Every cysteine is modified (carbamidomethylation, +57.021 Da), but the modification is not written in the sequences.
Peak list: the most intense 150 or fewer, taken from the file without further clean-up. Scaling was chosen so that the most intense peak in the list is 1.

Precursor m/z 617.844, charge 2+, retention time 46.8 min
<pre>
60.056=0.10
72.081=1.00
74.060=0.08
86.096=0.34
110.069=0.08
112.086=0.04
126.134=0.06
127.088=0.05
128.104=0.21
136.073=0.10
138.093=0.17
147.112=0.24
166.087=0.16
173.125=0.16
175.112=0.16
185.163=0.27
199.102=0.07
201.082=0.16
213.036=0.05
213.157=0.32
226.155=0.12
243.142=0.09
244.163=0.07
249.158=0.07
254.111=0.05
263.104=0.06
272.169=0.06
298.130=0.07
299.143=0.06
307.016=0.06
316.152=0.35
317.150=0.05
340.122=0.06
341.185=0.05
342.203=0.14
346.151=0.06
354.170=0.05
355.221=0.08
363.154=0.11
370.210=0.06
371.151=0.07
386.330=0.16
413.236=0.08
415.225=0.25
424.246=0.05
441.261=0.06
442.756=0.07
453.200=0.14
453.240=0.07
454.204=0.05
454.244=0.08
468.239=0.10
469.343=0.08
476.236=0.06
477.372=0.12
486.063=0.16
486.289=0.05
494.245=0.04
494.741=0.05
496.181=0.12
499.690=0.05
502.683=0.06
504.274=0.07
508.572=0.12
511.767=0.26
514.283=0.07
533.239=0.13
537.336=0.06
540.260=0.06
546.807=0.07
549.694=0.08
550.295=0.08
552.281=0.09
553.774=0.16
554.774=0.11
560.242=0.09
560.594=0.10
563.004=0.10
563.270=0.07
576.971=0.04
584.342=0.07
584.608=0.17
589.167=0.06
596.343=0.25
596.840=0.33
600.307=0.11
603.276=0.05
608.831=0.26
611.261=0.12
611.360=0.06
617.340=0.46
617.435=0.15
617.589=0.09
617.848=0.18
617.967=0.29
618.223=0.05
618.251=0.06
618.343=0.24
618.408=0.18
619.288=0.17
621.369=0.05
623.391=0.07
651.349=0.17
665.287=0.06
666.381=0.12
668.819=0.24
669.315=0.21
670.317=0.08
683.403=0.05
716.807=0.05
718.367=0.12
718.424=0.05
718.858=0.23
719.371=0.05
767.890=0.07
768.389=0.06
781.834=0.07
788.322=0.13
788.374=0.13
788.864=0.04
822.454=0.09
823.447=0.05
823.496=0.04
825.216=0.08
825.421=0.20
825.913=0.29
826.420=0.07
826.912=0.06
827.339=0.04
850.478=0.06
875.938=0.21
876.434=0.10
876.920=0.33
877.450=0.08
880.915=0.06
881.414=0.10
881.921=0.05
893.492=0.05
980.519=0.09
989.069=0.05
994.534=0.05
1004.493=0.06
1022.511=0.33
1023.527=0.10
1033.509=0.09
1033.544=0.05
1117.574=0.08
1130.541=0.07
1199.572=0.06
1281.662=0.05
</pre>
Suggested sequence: VLEAK(carb)VVYDR
P(correct): 90%
Alternatives: none
Modifications: carbamylation on K5
Chemical formula: C55H91N15O17
Calculated mass: 1233.6717 Da
Cleavages seen: 5 of 9
From protein: 29 kDa ribonucleoprotein B (L484_024380, W9S7Q1)
Location: 238-247
Order not shown by the fragments: V1-L2, V7-R10
Fragment ions: 72.081 imm. V; 86.096 imm. L/I; 1022.511 y8; 213.157 b2; 185.163 a2; 608.831 p-H2O++; 511.767 y8++; 617.848 p++; 651.349 y5; 342.203 b3; 666.381 b6-NH3; 822.454 y6; 552.281 y4; 413.236 b4; 584.342 b5; 683.403 b6; 893.492 y7; 112.086 imm. R-NH3

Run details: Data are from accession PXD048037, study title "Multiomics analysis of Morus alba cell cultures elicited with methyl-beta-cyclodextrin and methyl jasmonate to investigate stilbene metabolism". Organism(s): Morus alba. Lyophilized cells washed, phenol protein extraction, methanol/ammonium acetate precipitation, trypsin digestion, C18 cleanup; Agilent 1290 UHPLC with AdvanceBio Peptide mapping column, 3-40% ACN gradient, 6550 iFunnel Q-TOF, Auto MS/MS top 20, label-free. The sample: material: suspension culture cells; extract: total protein, phenol extraction, tryptic digest. Enzymatic digestion was performed using trypsin. Mass spectrometer 6550 iFunnel Q-TOF LC/MS, fragmentation CID.